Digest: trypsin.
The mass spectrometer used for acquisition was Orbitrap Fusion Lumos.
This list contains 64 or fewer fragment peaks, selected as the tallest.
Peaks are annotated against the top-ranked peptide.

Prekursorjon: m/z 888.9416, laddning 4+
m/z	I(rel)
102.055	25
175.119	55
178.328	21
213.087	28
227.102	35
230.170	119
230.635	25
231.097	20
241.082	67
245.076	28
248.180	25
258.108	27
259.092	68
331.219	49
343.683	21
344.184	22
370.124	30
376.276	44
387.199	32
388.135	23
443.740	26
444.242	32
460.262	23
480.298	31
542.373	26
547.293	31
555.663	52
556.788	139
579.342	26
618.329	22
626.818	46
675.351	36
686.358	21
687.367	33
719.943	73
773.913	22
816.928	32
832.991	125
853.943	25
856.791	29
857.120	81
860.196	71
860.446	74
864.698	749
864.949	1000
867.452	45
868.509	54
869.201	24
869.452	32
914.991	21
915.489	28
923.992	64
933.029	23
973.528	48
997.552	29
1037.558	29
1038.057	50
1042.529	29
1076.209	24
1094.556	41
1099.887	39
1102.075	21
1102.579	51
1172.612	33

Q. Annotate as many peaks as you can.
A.
  556.788 y9++
  230.170 tag ion
  923.992 b14++
  175.119 y1
  1102.579 b17++ 13C
  1038.057 b16++ 13C
  331.219 b1
  973.528 b15++
  626.818 y11-H3PO4++
  867.452 b13++
  1094.556 y9-H2O
  675.351 b5
  687.367 b9++
  816.928 b12++
  387.199 y6++
  869.452 y7-NH3
  547.293 b3
  1037.558 b16++
  915.489 b14-H2O++ 13C
  258.108 int EAG
  443.740 y7++
  102.055 Imm-E
  230.635 y3++
  460.262 y3
  618.329 b4
  686.358 y5
  343.683 y5++
  914.991 b14-H2O++
  1102.075 b17++

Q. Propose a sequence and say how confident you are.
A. [+229.1629]-TSEAGPDK[+229.1629]ETASTLVQEAS[+79.9663]PELSPEERR
Reliability: 99%

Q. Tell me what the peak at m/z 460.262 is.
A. That peak, m/z 460.262, is y3: the last 3 residues (ERR), charge 1+.